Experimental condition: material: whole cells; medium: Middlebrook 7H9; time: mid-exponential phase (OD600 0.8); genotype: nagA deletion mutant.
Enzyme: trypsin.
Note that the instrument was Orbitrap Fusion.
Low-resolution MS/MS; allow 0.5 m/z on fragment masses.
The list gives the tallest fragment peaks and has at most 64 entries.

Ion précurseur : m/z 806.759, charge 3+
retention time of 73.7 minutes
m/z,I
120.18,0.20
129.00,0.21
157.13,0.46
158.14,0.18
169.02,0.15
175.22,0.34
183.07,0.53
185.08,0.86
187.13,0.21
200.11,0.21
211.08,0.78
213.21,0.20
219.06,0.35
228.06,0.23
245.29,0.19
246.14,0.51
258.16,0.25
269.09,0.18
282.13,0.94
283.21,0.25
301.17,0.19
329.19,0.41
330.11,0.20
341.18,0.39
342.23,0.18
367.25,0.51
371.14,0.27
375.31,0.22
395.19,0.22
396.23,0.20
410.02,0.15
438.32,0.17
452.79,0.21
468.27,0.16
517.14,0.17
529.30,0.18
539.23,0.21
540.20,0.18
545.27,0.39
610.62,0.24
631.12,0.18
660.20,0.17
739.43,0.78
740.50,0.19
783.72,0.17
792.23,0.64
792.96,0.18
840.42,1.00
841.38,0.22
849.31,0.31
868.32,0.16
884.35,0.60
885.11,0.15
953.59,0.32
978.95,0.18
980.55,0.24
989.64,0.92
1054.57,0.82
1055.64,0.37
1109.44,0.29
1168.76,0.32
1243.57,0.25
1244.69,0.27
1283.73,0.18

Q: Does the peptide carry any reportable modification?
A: None to report.

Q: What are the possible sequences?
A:
- IAAGEPLAIGQDDITLTGHAVEAR [99%]

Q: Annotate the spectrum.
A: y8+ at 840.42, b2+ at 185.08, y10+ at 1054.57, y7+ at 739.43, y15++ at 792.23, y17++ at 884.35, y2+ at 246.14, a2+ or y1-H2O+ at 157.13, y5+ at 545.27, y10+ iso1 at 1055.64, y1+ at 175.22, y9+ at 953.59, y2-H2O+ or a3+ at 228.06, y3+ at 375.31, y8+ iso1 at 841.38, b6+ at 539.23, y7+ iso1 at 740.50

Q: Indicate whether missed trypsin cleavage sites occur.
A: Zero.

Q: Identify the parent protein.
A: biotin carboxylase (MSMEG_4716, A0R1D8), residues 323 to 346; number of other genes with the same peptide: 1.